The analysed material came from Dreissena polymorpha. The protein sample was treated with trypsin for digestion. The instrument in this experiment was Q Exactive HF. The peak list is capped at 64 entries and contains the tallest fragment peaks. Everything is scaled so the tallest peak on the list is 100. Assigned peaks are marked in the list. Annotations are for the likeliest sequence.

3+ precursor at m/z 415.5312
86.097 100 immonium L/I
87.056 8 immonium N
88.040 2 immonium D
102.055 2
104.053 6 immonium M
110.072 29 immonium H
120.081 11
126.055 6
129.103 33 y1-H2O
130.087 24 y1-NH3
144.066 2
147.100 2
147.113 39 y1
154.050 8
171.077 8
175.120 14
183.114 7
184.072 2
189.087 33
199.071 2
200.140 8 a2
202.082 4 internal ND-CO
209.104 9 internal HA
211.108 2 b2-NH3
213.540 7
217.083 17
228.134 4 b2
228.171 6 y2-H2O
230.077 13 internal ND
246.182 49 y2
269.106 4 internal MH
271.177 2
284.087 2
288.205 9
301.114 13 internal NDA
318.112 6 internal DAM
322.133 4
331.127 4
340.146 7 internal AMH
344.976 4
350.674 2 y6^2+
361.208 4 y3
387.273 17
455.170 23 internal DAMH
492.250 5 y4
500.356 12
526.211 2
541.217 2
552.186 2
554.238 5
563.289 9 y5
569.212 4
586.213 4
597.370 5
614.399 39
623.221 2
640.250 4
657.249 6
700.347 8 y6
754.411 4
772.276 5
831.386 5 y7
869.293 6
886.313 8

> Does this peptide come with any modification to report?
No, none.

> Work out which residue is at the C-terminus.
Lysine, i.e. K.

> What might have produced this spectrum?
INDAMHAMDVK [almost certain, 99%]

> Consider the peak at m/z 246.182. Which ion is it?
m/z 246.182 corresponds to y2, i.e. the last 2 residues (VK), charge 1+.